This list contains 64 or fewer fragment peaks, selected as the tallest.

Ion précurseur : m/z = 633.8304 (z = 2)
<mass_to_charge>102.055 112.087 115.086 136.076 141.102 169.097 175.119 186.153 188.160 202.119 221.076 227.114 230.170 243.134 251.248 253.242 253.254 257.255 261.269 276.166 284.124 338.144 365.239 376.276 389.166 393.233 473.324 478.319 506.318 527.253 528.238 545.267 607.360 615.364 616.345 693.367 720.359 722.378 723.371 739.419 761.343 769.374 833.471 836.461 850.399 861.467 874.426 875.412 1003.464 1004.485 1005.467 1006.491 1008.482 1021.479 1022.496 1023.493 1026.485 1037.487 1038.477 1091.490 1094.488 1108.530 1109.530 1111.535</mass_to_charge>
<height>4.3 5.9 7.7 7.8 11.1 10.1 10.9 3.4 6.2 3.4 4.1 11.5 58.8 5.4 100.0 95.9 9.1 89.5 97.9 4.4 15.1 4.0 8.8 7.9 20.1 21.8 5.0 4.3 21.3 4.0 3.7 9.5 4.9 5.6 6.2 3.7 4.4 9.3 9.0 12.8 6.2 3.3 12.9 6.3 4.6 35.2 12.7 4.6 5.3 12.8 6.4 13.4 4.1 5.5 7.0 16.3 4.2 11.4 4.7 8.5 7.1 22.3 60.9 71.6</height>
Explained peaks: 221.076 y2, 389.166 y4, 545.267 y5, 761.343 y7, 874.426 y8, 393.233 b1, 506.318 b2, 527.253 y5-H2O, 528.238 y5-NH3, 861.467 b5-NH3, 365.239 a1, 478.319 a2, 607.360 a3, 102.055 imm(E), 112.087 imm(R-NH3), 136.076 imm(Y), 230.170 tag ion
Plausible peptides:
- [+229.1629]-YLESRPADS	probable
Modified residues: a TMT 6/10/11-plex tag on the N-terminus
Matched intensity: 22%
Bond coverage: 5 of 8
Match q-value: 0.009
Observed mass: 1265.646 Da
Order taken from the database: E3-S4, P6-A7, D8-S9

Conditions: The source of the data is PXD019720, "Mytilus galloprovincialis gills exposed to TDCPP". Sample species: Mytilus galloprovincialis. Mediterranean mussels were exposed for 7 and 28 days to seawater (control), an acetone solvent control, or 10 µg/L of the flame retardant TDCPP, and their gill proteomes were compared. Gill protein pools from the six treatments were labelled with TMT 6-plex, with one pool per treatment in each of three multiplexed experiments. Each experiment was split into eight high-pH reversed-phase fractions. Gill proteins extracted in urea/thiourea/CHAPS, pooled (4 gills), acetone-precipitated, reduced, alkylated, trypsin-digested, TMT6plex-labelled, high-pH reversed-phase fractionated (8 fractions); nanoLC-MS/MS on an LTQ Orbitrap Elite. Experimental condition: run type: fraction series; material: gills; mixed conditions: control, solvent control (acetone) and TDCPP 10 µg/L at 7 and 28 days; extract: high pH reversed-phase peptide fraction; fraction: fraction 1. Peptides were generated by digestion with trypsin. Spectrometer: LTQ Orbitrap Elite.